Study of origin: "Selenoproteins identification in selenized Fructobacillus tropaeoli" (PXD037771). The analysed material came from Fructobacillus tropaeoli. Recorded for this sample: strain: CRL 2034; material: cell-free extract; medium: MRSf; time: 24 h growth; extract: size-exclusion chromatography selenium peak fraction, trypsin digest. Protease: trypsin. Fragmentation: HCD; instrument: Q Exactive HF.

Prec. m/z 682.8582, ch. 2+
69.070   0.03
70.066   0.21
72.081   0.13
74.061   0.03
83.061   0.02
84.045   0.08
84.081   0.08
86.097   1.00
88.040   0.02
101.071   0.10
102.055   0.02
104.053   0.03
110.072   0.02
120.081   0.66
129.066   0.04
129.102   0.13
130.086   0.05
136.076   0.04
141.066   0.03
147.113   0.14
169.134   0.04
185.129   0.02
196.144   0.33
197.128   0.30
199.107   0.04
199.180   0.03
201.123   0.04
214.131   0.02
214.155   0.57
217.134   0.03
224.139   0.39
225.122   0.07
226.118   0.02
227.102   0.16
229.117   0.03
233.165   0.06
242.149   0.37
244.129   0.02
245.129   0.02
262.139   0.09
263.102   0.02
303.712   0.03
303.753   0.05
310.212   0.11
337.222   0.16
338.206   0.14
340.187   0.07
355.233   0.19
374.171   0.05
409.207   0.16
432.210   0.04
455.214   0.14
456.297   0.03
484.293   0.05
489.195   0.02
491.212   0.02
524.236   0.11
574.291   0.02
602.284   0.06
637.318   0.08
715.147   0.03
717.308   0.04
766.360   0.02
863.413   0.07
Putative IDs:
- QLIFPEIDFDK | very strong, 99%
Modifications: none | Molecular formula: C65H97N13O19 | Precursor error: -0.4 ppm | Intensity explained: 80% | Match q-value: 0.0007 | From protein: Large ribosomal subunit protein uL5 (rplE, A0A3F3HBK9) | Position in protein: 136-146 | Organism: Fructobacillus tropaeoli | Order taken from the database: Q1-L2
Peak assignments: 70.066 is Imm-P; 84.045 is Imm-E-H2O; 84.081 is Imm-K-NH3; 86.097 is Imm-L/I; 88.040 is Imm-D; 101.071 is a1; 102.055 is Imm-E; 120.081 is Imm-F; 129.102 is y1-H2O; 130.086 is y1-NH3; 147.113 is y1; 199.107 is int(PE-CO); 201.123 is int(ID-CO); 214.155 is a2; 217.134 is int(FP-CO); 224.139 is b2-H2O; 225.122 is b2-NH3; 227.102 is int(PE); 229.117 is int(ID); 242.149 is b2; 244.129 is y2-H2O; 245.129 is int(FP); 262.139 is y2; 263.102 is int(DF); 337.222 is b3-H2O; 338.206 is b3-NH3; 340.187 is int(PEI); 355.233 is b3; 374.171 is int(FPE); 409.207 is y3; 432.210 is y7++; 455.214 is int(PEID); 484.293 is b4-H2O; 491.212 is int(IDFD); 524.236 is y4; 602.284 is int(PEIDF); 637.318 is y5; 717.308 is int(PEIDFD); 766.360 is y6; 863.413 is y7